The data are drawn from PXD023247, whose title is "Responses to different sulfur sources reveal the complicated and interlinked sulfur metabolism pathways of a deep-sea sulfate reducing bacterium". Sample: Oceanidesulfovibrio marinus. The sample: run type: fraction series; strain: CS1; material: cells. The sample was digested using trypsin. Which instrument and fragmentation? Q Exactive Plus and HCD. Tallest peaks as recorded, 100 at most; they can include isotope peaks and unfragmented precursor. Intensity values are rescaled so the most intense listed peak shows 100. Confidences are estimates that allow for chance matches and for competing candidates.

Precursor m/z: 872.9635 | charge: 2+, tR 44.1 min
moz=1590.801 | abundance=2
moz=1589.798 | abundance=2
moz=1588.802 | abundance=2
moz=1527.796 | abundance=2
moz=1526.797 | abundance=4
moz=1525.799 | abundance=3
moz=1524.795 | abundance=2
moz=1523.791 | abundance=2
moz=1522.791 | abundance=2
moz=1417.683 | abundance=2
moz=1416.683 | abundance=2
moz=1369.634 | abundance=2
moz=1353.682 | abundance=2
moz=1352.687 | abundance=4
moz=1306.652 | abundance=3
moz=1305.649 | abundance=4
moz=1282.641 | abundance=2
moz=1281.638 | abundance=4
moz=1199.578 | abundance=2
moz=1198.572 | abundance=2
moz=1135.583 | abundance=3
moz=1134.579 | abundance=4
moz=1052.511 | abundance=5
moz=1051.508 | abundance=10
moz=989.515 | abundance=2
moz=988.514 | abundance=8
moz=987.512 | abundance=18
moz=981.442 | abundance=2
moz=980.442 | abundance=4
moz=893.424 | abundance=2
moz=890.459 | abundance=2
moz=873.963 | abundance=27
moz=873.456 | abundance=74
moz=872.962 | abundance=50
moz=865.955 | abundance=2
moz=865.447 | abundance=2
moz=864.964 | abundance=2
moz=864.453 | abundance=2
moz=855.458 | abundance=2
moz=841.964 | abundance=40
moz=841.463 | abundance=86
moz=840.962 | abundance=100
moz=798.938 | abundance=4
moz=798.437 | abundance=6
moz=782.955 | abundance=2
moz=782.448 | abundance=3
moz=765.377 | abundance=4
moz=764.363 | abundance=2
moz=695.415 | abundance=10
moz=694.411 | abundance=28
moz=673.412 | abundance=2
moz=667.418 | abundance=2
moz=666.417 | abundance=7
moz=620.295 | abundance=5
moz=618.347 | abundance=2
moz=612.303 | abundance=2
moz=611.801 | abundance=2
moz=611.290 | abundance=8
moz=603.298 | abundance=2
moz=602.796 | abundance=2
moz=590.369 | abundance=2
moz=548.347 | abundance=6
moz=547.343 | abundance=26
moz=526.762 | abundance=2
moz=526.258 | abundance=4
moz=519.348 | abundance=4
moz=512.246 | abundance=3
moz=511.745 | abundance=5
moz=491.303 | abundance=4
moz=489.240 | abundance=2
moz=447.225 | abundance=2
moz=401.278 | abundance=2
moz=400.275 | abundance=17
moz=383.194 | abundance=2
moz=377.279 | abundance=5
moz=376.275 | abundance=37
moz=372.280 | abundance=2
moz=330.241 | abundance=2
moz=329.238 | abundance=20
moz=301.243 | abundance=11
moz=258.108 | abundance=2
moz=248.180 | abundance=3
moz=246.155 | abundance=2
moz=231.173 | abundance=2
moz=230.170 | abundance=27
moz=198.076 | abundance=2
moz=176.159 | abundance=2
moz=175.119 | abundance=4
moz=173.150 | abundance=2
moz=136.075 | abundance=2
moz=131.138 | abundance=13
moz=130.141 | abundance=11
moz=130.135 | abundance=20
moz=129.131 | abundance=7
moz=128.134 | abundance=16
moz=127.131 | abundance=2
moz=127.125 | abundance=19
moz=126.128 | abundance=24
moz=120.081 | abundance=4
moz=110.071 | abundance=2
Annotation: 376.275: y1 | 491.303: y2 | 590.369: y3 | 1051.508: y7 | 526.258: y7++ | 1198.572: y8 | 1416.683: y10 | 329.238: b1 | 400.275: b2 | 547.343: b3 | 694.411: b4 | 1369.634: b10 | 890.459: y6-CH4SO | 987.512: y7-CH4SO | 1134.579: y8-CH4SO | 1352.687: y10-CH4SO | 1305.649: b10-CH4SO | 301.243: a1 | 372.280: a2 | 519.348: a3 | 666.417: a4 | 840.962: precursor-CH4SO++ | 864.453: precursor-NH3++ | 872.962: precursor++ | 120.081: F immonium | 230.170: intact tag | 126.128: reporter | 127.125: reporter | 127.131: reporter | 128.134: reporter | 129.131: reporter | 130.135: reporter | 130.141: reporter | 131.138: reporter | 231.173: intact tag M+1 | 330.241: b1 M+1 | 377.279: y1 M+1 | 401.278: b2 M+1 | 526.762: y7++ M+1 | 548.347: b3 M+1 | 667.418: a4 M+1 | 695.415: b4 M+1 | 841.463: precursor-CH4SO++ M+1 | 841.964: precursor-CH4SO++ M+2 | 873.456: precursor++ M+1 | 873.963: precursor++ M+2 | 988.514: y7-CH4SO M+1 | 989.515: y7-CH4SO M+2 | 1052.511: y7 M+1 | 1135.583: y8-CH4SO M+1 | 1199.578: y8 M+1 | 1306.652: b10-CH4SO M+1 | 1353.682: y10-CH4SO M+1 | 1417.683: y10 M+1
Top hit: (tmt)-VAFFPGC(cam)M(ox)VDK(tmt) [99%]
Molecular formula: C74[13C]8H127N15[15N]2O20S2
Monoisotopic mass: 1743.9094 Da
Precursor error: +1.8 ppm
Share of listed intensity explained: 86%
Cleavages seen: 7 of 10
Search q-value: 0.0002
Species: Oceanidesulfovibrio marinus
Observed mass: 1743.912 Da
Order not shown by the fragments: P5-M8